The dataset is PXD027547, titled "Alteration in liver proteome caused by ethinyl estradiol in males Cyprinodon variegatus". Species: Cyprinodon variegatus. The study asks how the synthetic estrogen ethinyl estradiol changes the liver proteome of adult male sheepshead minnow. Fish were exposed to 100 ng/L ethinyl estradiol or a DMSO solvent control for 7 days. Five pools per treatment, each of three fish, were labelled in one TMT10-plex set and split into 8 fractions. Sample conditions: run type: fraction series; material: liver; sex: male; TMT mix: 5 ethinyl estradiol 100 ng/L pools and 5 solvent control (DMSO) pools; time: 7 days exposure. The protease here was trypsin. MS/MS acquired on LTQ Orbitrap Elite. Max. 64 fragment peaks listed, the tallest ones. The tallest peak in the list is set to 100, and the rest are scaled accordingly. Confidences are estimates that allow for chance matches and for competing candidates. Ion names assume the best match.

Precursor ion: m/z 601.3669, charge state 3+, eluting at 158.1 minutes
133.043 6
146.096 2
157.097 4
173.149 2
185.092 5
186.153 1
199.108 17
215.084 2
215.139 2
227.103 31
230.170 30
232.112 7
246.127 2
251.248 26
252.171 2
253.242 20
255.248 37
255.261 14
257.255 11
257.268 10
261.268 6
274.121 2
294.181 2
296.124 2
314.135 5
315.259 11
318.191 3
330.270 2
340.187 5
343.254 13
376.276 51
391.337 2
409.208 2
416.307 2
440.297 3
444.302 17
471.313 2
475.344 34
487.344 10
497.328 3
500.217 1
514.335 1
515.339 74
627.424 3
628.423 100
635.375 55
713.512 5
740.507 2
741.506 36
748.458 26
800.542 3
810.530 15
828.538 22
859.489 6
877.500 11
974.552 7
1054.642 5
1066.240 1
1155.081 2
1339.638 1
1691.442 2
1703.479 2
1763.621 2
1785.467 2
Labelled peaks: y1 376.276, y2 475.344, y3 635.375, y3(2+) 318.191, y4 748.458, y5 877.500, y6 974.552, b1 343.254, b2 444.302, b3 515.339, b4 628.423, b5 741.506, b6 828.538, b8 1054.642, y5-H2O 859.489, b3-H2O 497.328, b6-H2O 810.530, a1 315.259, a2 416.307, a3 487.344, a5 713.512, a6 800.542, internal SP-CO 157.097, internal SP 185.092, internal PE-CO 199.108, internal PE 227.103, internal LC(cam)-CO 246.127, internal LC(cam) 274.121, internal SPE-H2O 296.124, internal SPE 314.135, internal PEL 340.187, internal PELC(cam) 500.217, imm C(cam) 133.043, tag ion 230.170
Ranked matches:
  (tmt)-ITALLSPELC(cam)VK(tmt) [very strong]
Chemical formula: C76[13C]8H146N16[15N]2O22S
Monoisotopic mass: 1801.0789 Da
Bond coverage: 11 of 11
Species: Cyprinodon variegatus
Precursor neutral mass: 1801.079 Da
Order not shown by the fragments: none